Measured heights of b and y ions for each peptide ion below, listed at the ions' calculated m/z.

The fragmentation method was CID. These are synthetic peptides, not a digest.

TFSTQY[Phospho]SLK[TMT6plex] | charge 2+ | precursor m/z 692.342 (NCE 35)
249.1234 / 1000 (b2)
336.1554 / 300 (b3)
376.2757 / 10000 (y1)
437.2031 / 300 (b4)
474.2437 / 2300 (y5++)
489.3598 / 2700 (y2)
524.7675 / 5601 (y6++)
565.2617 / 1300 (b5)
568.2835 / 8799 (y7++)
576.3918 / 6602 (y3)
641.8177 / 1200 (y8++)
808.2913 / 1400 (b6)
819.4215 / 7100 (y4)
895.3234 / 800 (b7)
947.4800 / 1000 (y5)
1008.4074 / 2600 (b8)
1048.5277 / 2000 (y6)
1135.5598 / 1801 (y7)

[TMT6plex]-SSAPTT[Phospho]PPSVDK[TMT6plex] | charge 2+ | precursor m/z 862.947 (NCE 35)
317.2022 / 300 (b1)
376.2757 / 2200 (y1)
404.2343 / 400 (b2)
475.2714 / 1300 (b3)
491.3027 / 400 (y2)
572.3242 / 200 (b4)
590.3711 / 200 (y3)
625.8152 / 100 (y9++)
661.3337 / 200 (y10++)
673.3718 / 300 (b5)
677.4031 / 700 (y4)
774.4559 / 700 (y5)
854.3858 / 400 (b6)
871.5087 / 10000 (y6)
1153.5703 / 300 (y8)
1234.5918 / 100 (b10)
1250.6230 / 600 (y9)
1349.6188 / 500 (b11)
1408.6923 / 200 (y11)

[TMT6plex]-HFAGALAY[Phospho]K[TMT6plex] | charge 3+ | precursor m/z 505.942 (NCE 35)
257.6524 / 100 (b2++)
293.1710 / 200 (b3++)
321.6817 / 1801 (b4++)
345.6749 / 9702 (y3++)
357.2003 / 4500 (b5++)
367.2291 / 300 (b1)
376.2757 / 2300 (y1)
402.2169 / 7402 (y4++)
413.7423 / 10000 (b6++)
437.7355 / 600 (y5++)
449.2608 / 6299 (b7++)
466.2462 / 700 (y6++)
514.2975 / 100 (b2)
570.7757 / 1000 (b8++)
575.2990 / 100 (y8++)
585.3347 / 700 (b3)
619.3054 / 5698 (y2)
642.3561 / 400 (b4)
690.3425 / 5601 (y3)
713.3932 / 4099 (b5)
803.4266 / 500 (y4)
826.4773 / 2600 (b6)

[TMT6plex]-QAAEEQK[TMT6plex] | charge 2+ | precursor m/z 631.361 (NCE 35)
358.2288 / 5801 (b1)
376.2757 / 6099 (y1)
381.7134 / 100 (y4++)
429.2659 / 4399 (b2)
500.3030 / 3401 (b3)
504.3343 / 3301 (y2)
633.3769 / 400 (y3)
758.3882 / 4399 (b5)
762.4195 / 1899 (y4)
833.4566 / 4399 (y5)
886.4468 / 3201 (b6)
904.4937 / 10000 (y6)

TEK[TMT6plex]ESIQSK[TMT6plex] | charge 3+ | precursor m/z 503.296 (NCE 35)
231.0975 / 400 (b2)
232.1575 / 200 (y2++)
294.6814 / 900 (b3++)
296.1868 / 1200 (y3++)
352.7289 / 900 (y4++)
359.2027 / 1000 (b4++)
376.2757 / 4199 (y1)
396.2448 / 500 (y5++)
402.7187 / 1000 (b5++)
459.2607 / 3899 (b6++)
463.3078 / 7002 (y2)
523.2900 / 2000 (b7++)
566.8060 / 1100 (b8++)
588.3555 / 1200 (b3)
591.3663 / 10000 (y3)
639.3951 / 1300 (y7++)
703.9164 / 200 (y8++)
704.4504 / 1000 (y4)
717.3980 / 1200 (b4)
791.4824 / 400 (y5)
804.4301 / 1600 (b5)
917.5141 / 1200 (b6)